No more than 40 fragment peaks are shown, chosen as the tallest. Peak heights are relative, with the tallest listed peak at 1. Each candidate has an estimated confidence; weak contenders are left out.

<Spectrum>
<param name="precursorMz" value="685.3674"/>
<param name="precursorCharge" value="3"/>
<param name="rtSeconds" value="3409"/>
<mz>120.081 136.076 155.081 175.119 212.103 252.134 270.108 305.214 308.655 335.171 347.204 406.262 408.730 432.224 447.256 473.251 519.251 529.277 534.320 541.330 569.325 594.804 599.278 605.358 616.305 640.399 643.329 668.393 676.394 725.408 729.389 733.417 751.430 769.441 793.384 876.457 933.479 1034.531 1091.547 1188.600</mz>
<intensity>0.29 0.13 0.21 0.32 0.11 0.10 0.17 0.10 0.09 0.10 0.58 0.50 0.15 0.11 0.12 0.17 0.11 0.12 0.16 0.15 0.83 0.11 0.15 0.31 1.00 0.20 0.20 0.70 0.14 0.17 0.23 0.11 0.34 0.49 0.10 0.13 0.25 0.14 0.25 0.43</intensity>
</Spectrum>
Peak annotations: F immonium (120.08); Y immonium (136.08); int(PG) (155.08); y1 (175.12); int(PPG) (252.13); int(PGD) (270.11); tag ion (305.21); y6(2+) (308.66); y3 (347.20); b1 (406.26); y5 (519.25); a2 (541.33); b2 (569.33); y12(2+) (594.80); y6-NH3 (599.28); y6 (616.31); a3 (640.40); y13(2+) (643.33); b3 (668.39); y7 (729.39); b4-H2O (751.43); b4 (769.44); y8 (876.46); y9 (933.48); y10 (1034.53); y11 (1091.55); y12 (1188.60)
Leading candidate: [TMTpro]-TYVTPPGTGFLPGDTAR
Estimated confidence: 99%
Other candidates: none close
Modifications: a TMTpro tag on the N-terminus | Monoisotopic mass: 2053.0805 Da | Mass error: -0.1 ppm | Explained intensity: 81% | Bond coverage: 14 of 16 | Protein's organism: Homo sapiens | Order not shown by the fragments: G13-D14, T15-A16

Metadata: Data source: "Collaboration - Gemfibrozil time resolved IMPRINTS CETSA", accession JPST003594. The sample material stems from Homo sapiens. Recorded for this sample: strain: PC3; fraction: 12. Enzymatic digestion was performed using trypsin. Instrument: Q Exactive (fragmentation by HCD).